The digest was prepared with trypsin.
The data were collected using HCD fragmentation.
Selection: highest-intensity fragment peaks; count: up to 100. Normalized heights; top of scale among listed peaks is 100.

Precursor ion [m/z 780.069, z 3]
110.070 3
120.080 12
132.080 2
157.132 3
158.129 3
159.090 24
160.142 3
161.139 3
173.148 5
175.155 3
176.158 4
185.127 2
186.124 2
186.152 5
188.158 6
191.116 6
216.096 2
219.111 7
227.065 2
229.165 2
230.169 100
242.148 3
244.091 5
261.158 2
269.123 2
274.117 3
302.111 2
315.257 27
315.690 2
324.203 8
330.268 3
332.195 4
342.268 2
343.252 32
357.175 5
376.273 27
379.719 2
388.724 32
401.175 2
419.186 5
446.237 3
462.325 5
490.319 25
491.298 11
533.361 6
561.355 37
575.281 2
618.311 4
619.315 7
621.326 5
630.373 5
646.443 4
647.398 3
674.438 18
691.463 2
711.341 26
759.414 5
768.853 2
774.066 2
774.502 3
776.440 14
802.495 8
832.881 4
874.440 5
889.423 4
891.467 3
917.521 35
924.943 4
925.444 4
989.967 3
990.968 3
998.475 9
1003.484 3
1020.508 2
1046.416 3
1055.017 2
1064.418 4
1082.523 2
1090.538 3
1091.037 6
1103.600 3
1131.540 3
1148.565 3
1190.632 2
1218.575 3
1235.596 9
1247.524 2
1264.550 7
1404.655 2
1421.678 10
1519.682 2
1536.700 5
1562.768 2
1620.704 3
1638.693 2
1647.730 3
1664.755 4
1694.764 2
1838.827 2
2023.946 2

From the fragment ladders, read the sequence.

With a charge of 3+, the precursor at m/z 780.069 amounts to 2337.185 Da as a neutral molecule.

Starting from water plus a proton (19.018), the y series reads from the C-terminus:
y1 376.273: +357.255 = K(+229.16)
y2 491.298: +115.025 = D
y3 647.398: +156.100 = R
y4 776.440: +129.042 = E
y5 891.467: +115.027 = D
y6 1020.508: +129.041 = E
y7 1148.565: +128.057 = Q
y8 1235.596: +87.031 = S
y9 1421.678: +186.082 = W
y10 1536.700: +115.022 = D
y11 1664.755: +128.055 = Q
The whole peptide (MH+) lies 673.44 above the last y ion, matching a gap, perhaps K(+229.16) + S, after taking off the terminal +229.16

Starting from a proton (1.007), the b series reads from the N-terminus:
b1 343.252: +342.245 = L/I with the terminal +229.16
b2 490.319: +147.067 = F
b3 561.355: +71.036 = A
b4 674.438: +113.083 = L/I
b5 802.495: +128.057 = Q
b6 917.521: +115.026 = D
b7 1103.600: +186.079 = W
b8 1190.632: +87.032 = S
b ion 1562.768: +372.136 = a gap (residues unknown)

This spectrum was matched to [TMT6plex]-IFALQDWSQEDERDK[TMT6plex], which has a computed mass of 2337.201 Da. The mass differences alone cannot distinguish L from I.

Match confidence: 99%
Annotated peaks:
imm(F): 120.080
internal AL-CO: 157.132
imm(W): 159.090
internal AL: 185.127
internal FA-CO: 191.116
internal SQ: 216.096
internal FA: 219.111
cleaved tag: 230.169
internal LQ: 242.148
internal QD: 244.091
internal WS: 274.117
internal DW: 302.111
a1: 315.257
y3-NH3++: 315.690
y3++: 324.203
internal FAL: 332.195
b1: 343.252
internal LQD: 357.175
y1: 376.273
y4-H2O++: 379.719
y4++: 388.724
internal DER: 401.175
y5++: 446.237
a2: 462.325
b2: 490.319
y2: 491.298
a3: 533.361
b3: 561.355
y3-NH3: 630.373
a4: 646.443
y3: 647.398
b4: 674.438
y9++: 711.341
y4-NH3: 759.414
y10++: 768.853
precursor-H2O+++: 774.066
a5: 774.502
y4: 776.440
b5: 802.495
y11++: 832.881
y5-NH3: 874.440
y12++: 889.423
y5: 891.467
b6: 917.521
y13++: 924.943
y13++ isotope: 925.444
y14-NH3++: 989.967
y14++: 998.475
y6-NH3: 1003.484
y6: 1020.508
b7: 1103.600
y7-NH3: 1131.540
y7: 1148.565
b8: 1190.632
y8-NH3: 1218.575
y8: 1235.596
y9-NH3: 1404.655
y9: 1421.678
y10-NH3: 1519.682
y10: 1536.700
b11: 1562.768
y11-NH3: 1647.730
y11: 1664.755